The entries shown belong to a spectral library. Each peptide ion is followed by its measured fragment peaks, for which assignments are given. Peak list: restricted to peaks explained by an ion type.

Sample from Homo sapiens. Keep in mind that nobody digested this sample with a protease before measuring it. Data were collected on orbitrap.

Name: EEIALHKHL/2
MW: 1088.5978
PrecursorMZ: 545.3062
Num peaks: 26
84.045 18 imm(E-H2O)
86.097 100 imm(L/I)
102.056 16 a1
110.072 62 imm(H)
132.103 7 y1
185.129 8 internal IA
231.099 28 a2
241.083 25 b2-H2O
251.150 9 y2-H2O
259.093 50 b2
266.162 25 internal HK
269.161 68 y2
322.188 7 internal ALH
354.166 39 b3-H2O
372.177 7 b3
397.256 17 y3
416.266 26 y7++
425.204 8 b4-H2O
450.283 8 internal ALHK
534.316 32 y4
647.401 34 y5
718.438 72 y6
821.453 10 b7
831.519 22 y7
958.511 44 b8
1089.603 49 prec
ID confidence: 99%